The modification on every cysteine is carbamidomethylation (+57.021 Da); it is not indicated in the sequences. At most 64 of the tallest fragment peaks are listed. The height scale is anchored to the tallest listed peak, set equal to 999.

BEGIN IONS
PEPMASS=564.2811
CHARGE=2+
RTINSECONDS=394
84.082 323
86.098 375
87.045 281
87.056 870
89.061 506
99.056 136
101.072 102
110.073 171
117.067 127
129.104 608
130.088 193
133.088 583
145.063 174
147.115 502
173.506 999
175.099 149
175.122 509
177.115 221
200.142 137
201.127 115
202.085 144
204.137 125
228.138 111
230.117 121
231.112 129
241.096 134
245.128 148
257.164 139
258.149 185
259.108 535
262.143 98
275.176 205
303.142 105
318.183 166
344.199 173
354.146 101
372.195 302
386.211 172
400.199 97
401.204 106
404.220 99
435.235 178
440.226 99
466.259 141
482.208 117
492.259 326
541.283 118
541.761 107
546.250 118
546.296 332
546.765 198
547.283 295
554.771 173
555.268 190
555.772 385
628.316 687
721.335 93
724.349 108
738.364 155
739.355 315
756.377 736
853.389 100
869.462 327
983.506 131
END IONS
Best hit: GSNLQSHEQK - 99%
Mods: none | Theoretical neutral mass: 1126.5367 Da | Cleavages seen: 8 of 9 | Taxon: Saccharomyces cerevisiae | Measured neutral mass: 1126.548 Da
Ion assignments: 84.082 (immonium K-NH3), 86.098 (immonium L/I), 87.056 (immonium N), 101.072 (immonium Q), 110.073 (immonium H), 117.067 (a2), 129.104 (y1-H2O), 130.088 (y1-NH3), 145.063 (b2), 147.115 (y1), 200.142 (internal NL-CO), 202.085 (internal SN), 228.138 (internal NL), 231.112 (a3), 241.096 (b3-H2O), 257.164 (y2-H2O), 258.149 (y2-NH3), 259.108 (b3), 275.176 (y2), 344.199 (a4), 354.146 (internal SHE), 372.195 (b4), 386.211 (y3-H2O), 404.220 (y3), 435.235 (y7^2), 482.208 (internal QSHE), 492.259 (y8^2), 541.283 (y4), 555.772 (precursor-NH3^2), 628.316 (y5), 724.349 (b7), 738.364 (y6-H2O), 739.355 (y6-NH3), 756.377 (y6), 853.389 (b8), 869.462 (y7), 983.506 (y8)

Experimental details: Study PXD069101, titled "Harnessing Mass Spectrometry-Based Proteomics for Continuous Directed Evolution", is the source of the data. Source organism: Saccharomyces cerevisiae. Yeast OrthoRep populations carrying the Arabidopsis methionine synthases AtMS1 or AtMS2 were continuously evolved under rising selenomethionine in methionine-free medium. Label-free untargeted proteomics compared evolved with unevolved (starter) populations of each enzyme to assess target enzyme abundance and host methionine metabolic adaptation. Sample details: method: nano C18 LC, Orbitrap Fusion DDA, label-free. Digestion was done with trypsin. The method of fragmentation was HCD.